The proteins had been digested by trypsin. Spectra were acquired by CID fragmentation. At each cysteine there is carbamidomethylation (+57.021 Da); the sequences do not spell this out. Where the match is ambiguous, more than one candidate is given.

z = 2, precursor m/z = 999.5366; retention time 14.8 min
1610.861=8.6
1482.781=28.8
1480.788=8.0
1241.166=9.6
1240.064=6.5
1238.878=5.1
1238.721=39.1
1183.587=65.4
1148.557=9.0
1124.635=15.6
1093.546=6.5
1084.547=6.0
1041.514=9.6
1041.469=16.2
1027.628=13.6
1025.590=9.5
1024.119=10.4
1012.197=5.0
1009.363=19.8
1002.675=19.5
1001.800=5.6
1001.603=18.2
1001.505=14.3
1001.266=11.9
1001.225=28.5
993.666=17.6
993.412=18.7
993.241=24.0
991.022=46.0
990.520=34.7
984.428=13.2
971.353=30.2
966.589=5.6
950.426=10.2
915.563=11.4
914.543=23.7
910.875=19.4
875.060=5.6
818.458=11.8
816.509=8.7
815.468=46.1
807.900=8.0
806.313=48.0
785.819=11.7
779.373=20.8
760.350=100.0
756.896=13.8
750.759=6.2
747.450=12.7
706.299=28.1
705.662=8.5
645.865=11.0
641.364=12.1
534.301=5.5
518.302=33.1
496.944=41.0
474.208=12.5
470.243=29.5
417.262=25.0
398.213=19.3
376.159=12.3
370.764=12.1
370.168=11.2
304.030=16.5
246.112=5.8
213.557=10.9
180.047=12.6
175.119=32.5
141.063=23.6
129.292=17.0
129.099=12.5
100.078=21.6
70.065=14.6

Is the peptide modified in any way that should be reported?
Negative.

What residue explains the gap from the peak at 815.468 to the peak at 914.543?
The two peaks differ by 99.075; this matches valine (V), residue mass 99.068.

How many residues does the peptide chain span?
It has 19 residues.

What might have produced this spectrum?
AASGTKEDPNLVPSITNKR
Confidence in the match: secure, 99%
Not ruled out: n/a

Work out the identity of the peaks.
175.119 = y1, 417.262 = y3, 518.302 = y4, 815.468 = y7, 914.543 = y8, 1027.628 = y9, 1238.721 = y11, 1482.781 = y13, 1610.861 = y14, 760.350 = b8, 1084.547 = b11, 1183.587 = b12, 1480.788 = b15, 1124.635 = y10-NH3, 370.168 = b5-H2O, 990.520 = p-H2O++, 991.022 = p-NH3++, 641.364 = internal PSITNK, 70.065 = Imm-P